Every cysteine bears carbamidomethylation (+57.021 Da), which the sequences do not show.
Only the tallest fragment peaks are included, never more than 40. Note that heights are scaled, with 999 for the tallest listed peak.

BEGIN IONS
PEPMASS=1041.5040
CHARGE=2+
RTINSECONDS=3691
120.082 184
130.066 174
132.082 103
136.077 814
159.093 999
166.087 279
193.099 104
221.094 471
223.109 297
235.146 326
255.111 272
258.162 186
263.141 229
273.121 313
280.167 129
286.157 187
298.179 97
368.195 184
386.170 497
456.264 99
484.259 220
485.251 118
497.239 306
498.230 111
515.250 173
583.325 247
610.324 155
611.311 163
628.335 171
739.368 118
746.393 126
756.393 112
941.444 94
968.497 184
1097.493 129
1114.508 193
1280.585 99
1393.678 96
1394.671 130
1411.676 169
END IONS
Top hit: GNTIEIQGDDAPSLWVYGF - very high
Formula: C95H136N22O31
Theoretical neutral mass: 2080.9742 Da
Backbone bonds with an ion: 9 of 18
From protein: Beta-crystallin B1 (CRYBB1, P53674)
Residues: 161-179
Precursor neutral mass: 2080.993 Da
Ions assigned:
mz,ion
120.08,imm F
136.08,imm Y
159.09,imm W
166.09,y1
193.10,int. YG-CO
221.09,int. YG
223.11,y2
235.15,int. VY-CO
255.11,b3-H2O
258.16,int. WV-CO
263.14,int. VY
273.12,b3
280.17,int. PSL-H2O
286.16,int. WV
298.18,int. PSL
368.20,b4-H2O
386.17,y3
484.26,int. PSLW
497.24,b5-H2O
515.25,b5
583.33,int. PSLWV
610.32,b6-H2O
611.31,b6-NH3
628.34,b6
739.37,b7-NH3
746.39,int. PSLWVY
756.39,b7
968.50,y8
1114.51,b11
1280.59,b13-H2O
1393.68,b14-H2O
1394.67,b14-H2O isotope
1411.68,b14

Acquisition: Sample species: Homo sapiens. Fragmentation | HCD.